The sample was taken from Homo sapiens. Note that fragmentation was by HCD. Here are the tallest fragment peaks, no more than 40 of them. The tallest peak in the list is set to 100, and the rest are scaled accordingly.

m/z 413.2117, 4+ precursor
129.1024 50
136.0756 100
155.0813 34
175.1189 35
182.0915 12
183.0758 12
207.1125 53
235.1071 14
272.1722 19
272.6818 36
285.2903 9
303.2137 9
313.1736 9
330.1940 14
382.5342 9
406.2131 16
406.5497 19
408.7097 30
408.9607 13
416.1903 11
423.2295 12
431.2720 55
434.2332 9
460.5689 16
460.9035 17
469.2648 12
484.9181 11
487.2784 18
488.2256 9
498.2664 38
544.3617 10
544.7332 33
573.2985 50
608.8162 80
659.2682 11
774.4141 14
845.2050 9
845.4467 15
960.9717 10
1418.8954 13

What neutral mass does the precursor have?
In daltons, 1648.818, from (m/z − 1.00728) × 4.

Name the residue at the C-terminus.
That is arginine (R).

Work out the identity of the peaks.
175.1189 → y1 +R
303.2137 → y2 +K
431.2720 → y3 +Q
544.3617 → y4 +I
272.6818 → y4(2+)
330.1940 → y5(2+) +D
774.4141 → y6 +D
845.4467 → y7 +A
423.2295 → y7(2+)
487.2784 → y8(2+) +K
573.2985 → y10(2+) +GD
382.5342 → y10(3+)
608.8162 → y11(2+) +A
406.2131 → y11(3+)
460.5689 → y12(3+) +Y
182.0915 → b2-H2O
183.0758 → b2-NH3
416.1903 → b4-H2O
544.7332 → b11-H2O(2+)
408.7097 → prec-H2O(4+)
207.1125 → int. AY-CO
235.1071 → int. AY
136.0756 → Y immonium
406.5497 → y11(3+)+i
408.9607 → prec-H2O(4+)+i
460.9035 → y12(3+)+i

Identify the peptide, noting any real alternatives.
- QAAYAGDKADDIQKR (0.99)

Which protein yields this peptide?
Spectrin beta chain, non-erythrocytic 1 (SPTBN1, Q01082), residues 1871 to 1885.

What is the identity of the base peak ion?
The ion Y immonium gives the peak at m/z 136.0756; it corresponds to the immonium ion of tyrosine.